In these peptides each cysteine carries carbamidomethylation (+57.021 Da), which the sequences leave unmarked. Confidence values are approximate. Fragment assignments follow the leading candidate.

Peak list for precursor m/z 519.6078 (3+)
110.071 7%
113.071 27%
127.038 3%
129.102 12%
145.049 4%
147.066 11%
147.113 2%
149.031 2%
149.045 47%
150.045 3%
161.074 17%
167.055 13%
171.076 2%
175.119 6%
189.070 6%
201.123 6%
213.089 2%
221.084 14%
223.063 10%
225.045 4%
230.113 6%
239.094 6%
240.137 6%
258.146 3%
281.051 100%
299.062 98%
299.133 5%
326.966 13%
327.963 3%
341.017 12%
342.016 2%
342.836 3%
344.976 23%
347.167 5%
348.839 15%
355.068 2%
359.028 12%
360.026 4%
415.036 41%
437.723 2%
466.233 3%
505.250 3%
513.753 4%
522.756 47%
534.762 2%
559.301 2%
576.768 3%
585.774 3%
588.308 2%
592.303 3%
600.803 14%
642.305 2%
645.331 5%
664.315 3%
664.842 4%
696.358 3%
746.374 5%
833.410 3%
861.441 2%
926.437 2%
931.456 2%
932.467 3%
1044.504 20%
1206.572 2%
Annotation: 110.071 (imm H), 129.102 (y(1)-H2O), 147.113 (y(1)), 201.123 (a(2)), 258.146 (y(2)-NH3), 559.301 (y(4)), 592.303 (y(10)-NH3²⁺), 600.803 (y(10)²⁺), 664.842 (y(11)²⁺), 696.358 (y(5)), 833.410 (y(6)), 861.441 (b(8)), 932.467 (y(7))
Matches:
#1 VEKPGNVHHHFQK | 85%
Calculated mass: 1555.8008 Da
Precursor mass error: +0.5 ppm
Share of listed intensity explained: 9%
Bond coverage: 7 of 12
Measured neutral mass: 1555.802 Da
Specificity: one end was not made by the enzyme

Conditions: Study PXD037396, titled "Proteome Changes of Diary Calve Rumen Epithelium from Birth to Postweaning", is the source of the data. The analysed material came from Bos taurus. Conditions of this sample: strain: Holstein; material: rumen epithelium. Digestion: trypsin. Tandem mass spectra were obtained on Q Exactive HF by means of HCD fragmentation.